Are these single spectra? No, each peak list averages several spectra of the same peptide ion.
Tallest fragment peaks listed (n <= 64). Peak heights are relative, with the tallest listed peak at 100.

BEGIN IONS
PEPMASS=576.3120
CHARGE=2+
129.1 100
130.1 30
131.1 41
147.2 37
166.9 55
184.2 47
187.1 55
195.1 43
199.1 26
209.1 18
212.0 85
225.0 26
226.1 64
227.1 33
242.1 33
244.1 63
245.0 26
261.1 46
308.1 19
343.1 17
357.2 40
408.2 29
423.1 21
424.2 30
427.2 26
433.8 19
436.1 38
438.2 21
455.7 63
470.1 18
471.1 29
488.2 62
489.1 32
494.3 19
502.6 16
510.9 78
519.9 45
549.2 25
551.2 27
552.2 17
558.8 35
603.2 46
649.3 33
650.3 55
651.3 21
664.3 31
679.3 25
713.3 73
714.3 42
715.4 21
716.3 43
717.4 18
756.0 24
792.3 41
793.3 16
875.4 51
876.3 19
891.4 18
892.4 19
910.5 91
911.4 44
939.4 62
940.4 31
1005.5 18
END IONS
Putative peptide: IQGHIDQVNK
P(correct): 99%
PTMs: none; Molecular formula: C49H82N16O16; Intensity explained: 39%; Cleavages seen: 9 of 9; Residues the ladder does not order: none
Interpreted peaks: 129.1 y1-H2O | 147.2 y1 | 225.0 b2-NH3 | 242.1 b2 | 261.1 y2 | 343.1 y3-NH3 | 408.2 a4 | 427.2 y7 2+ | 436.1 b4 | 455.7 y8 2+ | 488.2 y4 | 519.9 y9 2+ | 549.2 b5 | 603.2 y5 | 664.3 b6 | 716.3 y6 | 717.4 y6 isotope | 792.3 b7 | 793.3 b7 isotope | 891.4 b8 | 892.4 y8-H2O | 910.5 y8 | 911.4 y8 isotope | 1005.5 b9

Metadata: The sample material stems from Zea mays. Acquired with HCD fragmentation. Fragment tolerance: 0.5 m/z.